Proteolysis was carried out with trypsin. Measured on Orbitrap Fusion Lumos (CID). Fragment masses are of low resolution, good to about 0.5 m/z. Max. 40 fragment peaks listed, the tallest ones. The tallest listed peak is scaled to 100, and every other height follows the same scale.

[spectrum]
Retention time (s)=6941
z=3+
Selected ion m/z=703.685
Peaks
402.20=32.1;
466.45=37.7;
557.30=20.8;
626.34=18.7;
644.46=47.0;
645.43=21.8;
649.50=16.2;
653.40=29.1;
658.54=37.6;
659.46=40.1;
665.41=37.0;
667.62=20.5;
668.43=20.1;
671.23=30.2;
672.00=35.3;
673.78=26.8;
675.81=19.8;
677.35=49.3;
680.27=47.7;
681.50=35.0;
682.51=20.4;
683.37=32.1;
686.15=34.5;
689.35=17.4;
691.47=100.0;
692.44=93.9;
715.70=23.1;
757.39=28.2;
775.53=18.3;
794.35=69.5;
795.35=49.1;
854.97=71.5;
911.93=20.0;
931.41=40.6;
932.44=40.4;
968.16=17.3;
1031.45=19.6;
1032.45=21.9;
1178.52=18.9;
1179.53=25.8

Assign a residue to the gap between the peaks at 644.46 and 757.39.
Subtraction gives 112.93, which matches the residue mass of leucine or isoleucine (L/I) (113.08).

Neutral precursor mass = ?
The value is 2108.033 Da, the product of (m/z − 1.00728) and 3.

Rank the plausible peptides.
(tmt)-DLVSLC(cam)NFHNYDNLR
Match probability: 99%
Alternatives: none close

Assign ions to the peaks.
402.20 y3; 680.27 y5; 794.35 y6; 931.41 y7; 466.45 y7(2+); 557.30 b3; 644.46 b4; 757.39 b5; 1031.45 b7; 1178.52 b8; 658.54 b9(2+); 715.70 b10(2+); 968.16 b14(2+); 626.34 b4-H2O; 649.50 b9-H2O(2+); 645.43 b4 iso1

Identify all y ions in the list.
y3, y5, y6 and y7.